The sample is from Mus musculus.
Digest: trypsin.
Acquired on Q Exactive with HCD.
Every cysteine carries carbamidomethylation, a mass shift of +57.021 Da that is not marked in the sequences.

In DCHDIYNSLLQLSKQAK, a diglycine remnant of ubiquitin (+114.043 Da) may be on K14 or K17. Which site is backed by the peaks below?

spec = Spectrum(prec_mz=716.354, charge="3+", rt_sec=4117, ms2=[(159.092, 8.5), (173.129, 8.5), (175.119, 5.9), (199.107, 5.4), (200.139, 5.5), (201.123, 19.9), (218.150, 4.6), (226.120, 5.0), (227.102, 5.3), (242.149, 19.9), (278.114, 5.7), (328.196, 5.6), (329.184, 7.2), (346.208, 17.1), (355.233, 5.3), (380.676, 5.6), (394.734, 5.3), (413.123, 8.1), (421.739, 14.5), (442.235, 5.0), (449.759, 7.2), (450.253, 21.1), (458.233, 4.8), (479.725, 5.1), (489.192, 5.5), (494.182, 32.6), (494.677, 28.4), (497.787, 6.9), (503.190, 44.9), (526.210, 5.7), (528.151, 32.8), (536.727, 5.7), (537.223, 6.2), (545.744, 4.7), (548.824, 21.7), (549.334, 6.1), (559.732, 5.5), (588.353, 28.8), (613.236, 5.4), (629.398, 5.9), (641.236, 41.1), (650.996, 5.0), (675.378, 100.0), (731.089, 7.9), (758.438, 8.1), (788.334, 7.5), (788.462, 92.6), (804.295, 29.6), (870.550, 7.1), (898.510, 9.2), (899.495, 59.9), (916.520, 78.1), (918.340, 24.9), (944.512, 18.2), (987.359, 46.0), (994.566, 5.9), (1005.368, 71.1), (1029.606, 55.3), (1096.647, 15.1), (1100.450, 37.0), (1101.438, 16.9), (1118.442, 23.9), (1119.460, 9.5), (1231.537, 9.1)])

The signal assigned to y(2) at 218.150 and y(3) at 346.208 is compatible with K14 and not with K17. Modified at K14: DCHDIYNSLLQLSK[GG]QAK.

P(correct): 0.99
Peak assignments: y(2)-H2O 200.139, y(2)-NH3 201.123, y(2) 218.150, internal LQ 242.149, internal YN 278.114, y(3)-H2O 328.196, y(3)-NH3 329.184, y(3) 346.208, internal LLQ 355.233, y(6)(2+) 394.734, b(3) 413.123, y(7)-H2O(2+) 449.759, y(7)-NH3(2+) 450.253, internal SK[GG]Q 458.233, b(8)-H2O(2+) 494.182, b(8)-NH3(2+) 494.677, b(8)(2+) 503.190, internal CHDI 526.210, b(4) 528.151, b(9)(2+) 559.732, y(4) 588.353, a(5) 613.236, b(5) 641.236, y(5) 675.378, y(6) 788.462, b(6) 804.295, y(7)-H2O 898.510, y(7)-NH3 899.495, y(7) 916.520, b(7) 918.340, b(8)-H2O 987.359, b(8) 1005.368, y(8) 1029.606, b(9)-H2O 1100.450, b(9)-NH3 1101.438, b(9) 1118.442, b(10) 1231.537